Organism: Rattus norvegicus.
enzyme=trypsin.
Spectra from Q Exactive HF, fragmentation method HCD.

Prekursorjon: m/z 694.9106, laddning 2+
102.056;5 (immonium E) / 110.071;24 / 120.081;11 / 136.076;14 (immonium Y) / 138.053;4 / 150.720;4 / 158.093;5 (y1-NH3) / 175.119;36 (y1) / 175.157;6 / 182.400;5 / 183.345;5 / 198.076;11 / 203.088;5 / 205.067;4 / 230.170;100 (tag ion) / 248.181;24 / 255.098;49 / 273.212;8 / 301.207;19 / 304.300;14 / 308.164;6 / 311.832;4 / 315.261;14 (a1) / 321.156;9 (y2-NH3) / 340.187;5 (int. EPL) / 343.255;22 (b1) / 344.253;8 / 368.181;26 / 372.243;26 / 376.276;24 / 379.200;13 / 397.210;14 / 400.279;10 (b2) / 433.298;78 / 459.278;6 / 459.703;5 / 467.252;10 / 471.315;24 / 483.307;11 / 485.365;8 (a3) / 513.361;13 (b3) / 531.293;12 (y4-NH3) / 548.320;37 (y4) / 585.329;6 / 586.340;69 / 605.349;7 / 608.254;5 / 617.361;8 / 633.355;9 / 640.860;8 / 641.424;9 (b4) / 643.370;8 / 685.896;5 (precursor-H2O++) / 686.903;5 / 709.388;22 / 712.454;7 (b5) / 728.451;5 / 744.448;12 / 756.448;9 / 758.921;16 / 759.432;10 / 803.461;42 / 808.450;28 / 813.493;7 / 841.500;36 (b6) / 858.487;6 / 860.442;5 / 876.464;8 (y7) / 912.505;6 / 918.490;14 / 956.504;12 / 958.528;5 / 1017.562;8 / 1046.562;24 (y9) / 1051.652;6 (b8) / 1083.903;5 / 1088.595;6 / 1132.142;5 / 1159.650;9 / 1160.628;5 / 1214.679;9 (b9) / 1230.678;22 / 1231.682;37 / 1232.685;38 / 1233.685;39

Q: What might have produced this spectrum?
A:
1. [TMT6plex]-LGIQAEPLYR	0.99

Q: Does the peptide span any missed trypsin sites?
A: It has none.

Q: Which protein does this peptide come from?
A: Microtubule-associated protein 1A (Map1a, P34926), residues 169 to 178; number of other genes with the same peptide: 2.

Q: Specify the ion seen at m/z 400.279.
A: mz=400.279; ion=b2; description=the first 2 residues (LG), charge 1+